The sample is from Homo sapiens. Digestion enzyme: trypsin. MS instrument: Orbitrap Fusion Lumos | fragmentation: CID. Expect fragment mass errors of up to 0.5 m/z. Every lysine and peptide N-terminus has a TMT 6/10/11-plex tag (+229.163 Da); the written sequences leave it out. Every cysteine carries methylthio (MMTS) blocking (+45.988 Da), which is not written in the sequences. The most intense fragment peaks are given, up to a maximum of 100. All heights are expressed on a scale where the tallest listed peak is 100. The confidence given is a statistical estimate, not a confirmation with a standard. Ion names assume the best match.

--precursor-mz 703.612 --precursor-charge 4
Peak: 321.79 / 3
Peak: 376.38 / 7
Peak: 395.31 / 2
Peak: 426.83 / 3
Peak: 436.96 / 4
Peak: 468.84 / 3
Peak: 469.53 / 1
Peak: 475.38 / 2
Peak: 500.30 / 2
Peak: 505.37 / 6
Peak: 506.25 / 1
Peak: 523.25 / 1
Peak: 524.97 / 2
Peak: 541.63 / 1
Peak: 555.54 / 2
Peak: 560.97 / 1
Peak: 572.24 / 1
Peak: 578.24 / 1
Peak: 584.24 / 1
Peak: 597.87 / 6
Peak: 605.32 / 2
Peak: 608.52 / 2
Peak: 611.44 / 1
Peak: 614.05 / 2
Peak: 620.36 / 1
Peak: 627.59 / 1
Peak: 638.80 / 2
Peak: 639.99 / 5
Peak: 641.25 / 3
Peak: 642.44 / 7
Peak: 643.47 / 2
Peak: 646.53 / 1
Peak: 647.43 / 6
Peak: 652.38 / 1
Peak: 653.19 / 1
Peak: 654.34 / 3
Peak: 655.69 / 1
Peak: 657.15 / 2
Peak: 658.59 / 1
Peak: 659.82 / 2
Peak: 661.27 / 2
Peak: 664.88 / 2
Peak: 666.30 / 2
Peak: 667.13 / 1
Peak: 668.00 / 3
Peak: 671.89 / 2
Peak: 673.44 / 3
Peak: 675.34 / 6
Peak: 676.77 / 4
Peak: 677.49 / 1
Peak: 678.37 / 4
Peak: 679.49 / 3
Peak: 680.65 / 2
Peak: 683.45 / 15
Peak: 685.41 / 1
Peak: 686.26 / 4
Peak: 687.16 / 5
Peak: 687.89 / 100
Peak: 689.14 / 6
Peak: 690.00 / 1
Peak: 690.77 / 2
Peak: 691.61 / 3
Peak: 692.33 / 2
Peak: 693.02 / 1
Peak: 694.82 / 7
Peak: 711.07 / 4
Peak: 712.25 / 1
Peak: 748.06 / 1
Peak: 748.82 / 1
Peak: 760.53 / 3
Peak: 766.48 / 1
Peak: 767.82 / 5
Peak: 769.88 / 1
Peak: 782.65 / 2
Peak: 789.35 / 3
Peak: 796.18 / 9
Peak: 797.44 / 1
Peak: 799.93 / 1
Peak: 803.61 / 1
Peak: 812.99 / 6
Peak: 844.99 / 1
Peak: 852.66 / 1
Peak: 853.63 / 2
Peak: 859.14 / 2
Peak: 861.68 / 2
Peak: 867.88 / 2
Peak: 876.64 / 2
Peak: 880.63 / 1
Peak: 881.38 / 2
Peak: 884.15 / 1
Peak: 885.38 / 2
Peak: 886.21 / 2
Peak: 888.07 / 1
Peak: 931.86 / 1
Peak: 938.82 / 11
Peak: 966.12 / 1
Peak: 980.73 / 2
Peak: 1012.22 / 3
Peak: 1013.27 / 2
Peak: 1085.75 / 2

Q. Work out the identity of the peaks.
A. 376.38 is y1, 505.37 is y2, 642.44 is y3, 789.35 is y4, 678.37 is b4, 675.34 is b10++, 711.07 is b11++, 796.18 is b13++, 938.82 is b16++, 1012.22 is b17++, 1085.75 is b18++, 506.25 is y2 iso1, 643.47 is y3 iso1, 679.49 is b4 iso1

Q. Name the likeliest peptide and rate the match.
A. ALCDRDVTVTAIGIGDM(ox)FHEK
Estimated confidence: 99%

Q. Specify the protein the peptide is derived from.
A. Collagen alpha-2(VI) chain (COL6A2, P12110), residues 746 to 766.

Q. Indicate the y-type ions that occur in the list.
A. y1, y2, y3 and y4.